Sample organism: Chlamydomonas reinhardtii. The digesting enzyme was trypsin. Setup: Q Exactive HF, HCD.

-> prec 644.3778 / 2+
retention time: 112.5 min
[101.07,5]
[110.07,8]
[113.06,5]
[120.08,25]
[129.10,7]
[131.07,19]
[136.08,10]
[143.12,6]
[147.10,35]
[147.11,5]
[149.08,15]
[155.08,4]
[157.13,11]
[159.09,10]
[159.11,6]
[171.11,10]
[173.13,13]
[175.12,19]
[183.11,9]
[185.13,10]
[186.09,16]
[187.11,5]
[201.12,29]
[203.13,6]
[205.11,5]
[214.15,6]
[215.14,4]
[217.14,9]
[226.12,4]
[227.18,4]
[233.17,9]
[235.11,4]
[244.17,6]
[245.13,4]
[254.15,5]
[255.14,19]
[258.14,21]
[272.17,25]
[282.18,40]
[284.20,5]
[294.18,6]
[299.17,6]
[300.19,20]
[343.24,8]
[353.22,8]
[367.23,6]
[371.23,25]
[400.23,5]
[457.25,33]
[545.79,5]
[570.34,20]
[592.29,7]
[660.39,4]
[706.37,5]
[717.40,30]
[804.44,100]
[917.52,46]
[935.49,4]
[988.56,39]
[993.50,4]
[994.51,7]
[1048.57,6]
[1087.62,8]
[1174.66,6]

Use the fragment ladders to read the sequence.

Precursor m/z 644.3778 at 2+ works out to 1286.741 Da neutral mass.

The y-ion series, read from the C-terminus, with a start of 19.018 (water plus a proton):
y1 175.12: +156.10 = R
y2 272.17: +97.05 = P
y3 400.23: +128.06 = Q
y4 457.25: +57.02 = G
y5 570.34: +113.09 = L/I
y6 717.40: +147.06 = F
y7 804.44: +87.04 = S
y8 917.52: +113.08 = L/I
y9 988.56: +71.04 = A
y10 1087.62: +99.06 = V
y11 1174.66: +87.04 = S
From: last y ion; to: whole peptide (MH+); difference: 113.09 = L/I

Reading the b ions from the N-terminus, with a proton (1.007) as the start:
b2 201.12: +200.11 = possibly L/I + S, or T + V (order not shown)
b3 300.19: +99.07 = V
b4 371.23: +71.04 = A

The matched peptide reads LSVAISFIGQPR and has a calculated mass of 1286.735 Da. The ladders do not distinguish L from I.

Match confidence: 0.99
Annotation: 175.12 y1, 272.17 y2, 400.23 y3, 457.25 y4, 570.34 y5, 717.40 y6, 804.44 y7, 917.52 y8, 988.56 y9, 1087.62 y10, 1174.66 y11, 201.12 b2, 300.19 b3, 371.23 b4, 255.14 y2-NH3, 183.11 b2-H2O, 282.18 b3-H2O, 353.22 b4-H2O, 173.13 a2, 343.24 a4, 143.12 internal VA-CO, 157.13 internal AI-CO, 159.11 internal SV-CO, 171.11 internal VA, 185.13 internal AI, 186.09 internal GQ, 187.11 internal SV, 226.12 internal QP, 235.11 internal SF, 258.14 internal SVA, 284.20 internal VAI, 299.17 internal IGQ, 101.07 Q immonium, 120.08 F immonium